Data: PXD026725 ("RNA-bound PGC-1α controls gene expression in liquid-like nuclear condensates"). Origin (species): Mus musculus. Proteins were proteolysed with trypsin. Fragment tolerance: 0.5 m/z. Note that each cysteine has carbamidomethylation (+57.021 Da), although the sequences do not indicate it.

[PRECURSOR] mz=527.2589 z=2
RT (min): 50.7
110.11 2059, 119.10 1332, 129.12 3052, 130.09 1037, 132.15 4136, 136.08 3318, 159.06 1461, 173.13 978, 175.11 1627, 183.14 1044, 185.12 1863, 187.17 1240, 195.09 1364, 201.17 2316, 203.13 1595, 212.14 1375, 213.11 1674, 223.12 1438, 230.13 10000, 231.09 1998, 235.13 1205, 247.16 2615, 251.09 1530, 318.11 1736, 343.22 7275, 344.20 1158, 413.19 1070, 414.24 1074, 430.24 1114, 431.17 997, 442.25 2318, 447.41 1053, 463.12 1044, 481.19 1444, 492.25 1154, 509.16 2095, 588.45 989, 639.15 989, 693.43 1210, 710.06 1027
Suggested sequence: TQIVYSDDL, 99%
Chemical formula: C46H72N10O18; Precursor mass error: +0.6 ppm; Share of listed intensity explained: 43%; From protein: Negative elongation factor E (Nelfe, P19426); Neutral mass: 1052.503 Da
Marked peaks:
y1: 132.15
y2: 247.16
b2: 230.13
b3: 343.22
b4: 442.25
b2-H2O: 212.14
b2-NH3: 213.11
a4: 414.24
immonium Y: 136.08